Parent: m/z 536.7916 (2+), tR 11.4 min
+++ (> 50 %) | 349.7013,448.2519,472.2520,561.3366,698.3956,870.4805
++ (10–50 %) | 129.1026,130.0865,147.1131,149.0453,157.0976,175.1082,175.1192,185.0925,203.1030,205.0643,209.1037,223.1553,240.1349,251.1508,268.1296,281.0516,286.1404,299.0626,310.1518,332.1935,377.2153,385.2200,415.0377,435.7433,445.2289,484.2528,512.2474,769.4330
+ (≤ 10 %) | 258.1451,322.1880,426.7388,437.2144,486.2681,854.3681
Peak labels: 175.1192 is y1 +R; 377.2153 is y3 +TT; 448.2519 is y4 +A; 561.3366 is y5 +L; 698.3956 is y6 +H; 349.7013 is y6 2+; 769.4330 is y7 +A; 385.2200 is y7 2+; 870.4805 is y8 +T; 435.7433 is y8 2+; 486.2681 is y9 2+ +T; 203.1030 is b2 +TT; 512.2474 is b5 +TAH; 426.7388 is y8-H2O 2+; 185.0925 is b2-H2O; 286.1404 is b3-H2O; 175.1082 is a2; 484.2528 is a5; 209.1037 is int. AH; 223.1553 is int. HL-CO; 251.1508 is int. HL; 310.1518 is int. TAH; 322.1880 is int. AHL
Candidate sequences:
1. TTTAHLATTR: almost certain
PTMs: none; Elemental formula: C44H77N15O16; Error: +1.3 ppm; Share of listed intensity explained: 65%; Cleavages seen: 8 of 9; From protein: Three-prime repair exonuclease 1 (TREX1, Q9NSU2); Order not shown by the fragments: none

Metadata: Sample source (organism): Homo sapiens. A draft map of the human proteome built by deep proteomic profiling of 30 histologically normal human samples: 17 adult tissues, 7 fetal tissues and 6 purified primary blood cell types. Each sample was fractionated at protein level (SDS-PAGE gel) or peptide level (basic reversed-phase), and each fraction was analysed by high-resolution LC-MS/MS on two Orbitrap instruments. Recorded for this sample: clinical group: histologically normal; time: adult; material: monocytes; extract: basic reversed-phase peptide fractionation; method: basic reversed-phase fractionation, LTQ Orbitrap Elite; fraction: 25. Fragmentation used: HCD.